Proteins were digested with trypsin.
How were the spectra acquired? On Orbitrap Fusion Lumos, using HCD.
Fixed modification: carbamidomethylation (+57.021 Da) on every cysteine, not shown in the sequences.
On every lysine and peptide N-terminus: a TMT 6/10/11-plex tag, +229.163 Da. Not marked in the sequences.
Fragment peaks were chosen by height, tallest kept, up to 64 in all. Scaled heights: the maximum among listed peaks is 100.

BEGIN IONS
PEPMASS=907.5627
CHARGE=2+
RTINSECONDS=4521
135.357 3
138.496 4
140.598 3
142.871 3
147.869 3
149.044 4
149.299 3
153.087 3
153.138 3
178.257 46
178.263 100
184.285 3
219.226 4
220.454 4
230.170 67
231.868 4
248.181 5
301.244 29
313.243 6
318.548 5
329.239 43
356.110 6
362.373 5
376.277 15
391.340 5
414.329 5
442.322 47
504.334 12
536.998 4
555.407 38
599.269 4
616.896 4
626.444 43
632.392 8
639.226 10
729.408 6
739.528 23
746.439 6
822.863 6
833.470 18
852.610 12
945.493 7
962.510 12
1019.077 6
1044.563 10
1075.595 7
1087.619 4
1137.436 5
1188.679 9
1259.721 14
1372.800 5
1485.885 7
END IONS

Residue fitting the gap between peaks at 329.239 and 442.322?
A difference of 113.083 is observed; it matches leucine or isoleucine (L/I), residue mass 113.084.

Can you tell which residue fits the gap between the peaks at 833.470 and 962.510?
The distance between the peaks is 129.040, which fits the residue mass of glutamate (E), 129.043.

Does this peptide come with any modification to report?
No modifications to list.

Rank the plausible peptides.
VLIALLESNQQK (near certain)

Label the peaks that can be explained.
* 376.277 = y1
* 504.334 = y2
* 632.392 = y3
* 746.439 = y4
* 833.470 = y5
* 962.510 = y6
* 1075.595 = y7
* 1188.679 = y8
* 1259.721 = y9
* 1372.800 = y10
* 1485.885 = y11
* 329.239 = b1
* 442.322 = b2
* 555.407 = b3
* 626.444 = b4
* 739.528 = b5
* 852.610 = b6
* 729.408 = y4-NH3
* 301.244 = a1
* 414.329 = a2
* 230.170 = tag ion

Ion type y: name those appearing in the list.
y1, y2, y3, y4, y5, y6, y7, y8, y9, y10 and y11.

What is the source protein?
Serine--tRNA ligase, mitochondrial (Sars2, A0A9J7K1H5), residues 470 to 481 (not unique: other genes encoding it, 2).

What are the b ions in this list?
b1, b2, b3, b4, b5 and b6.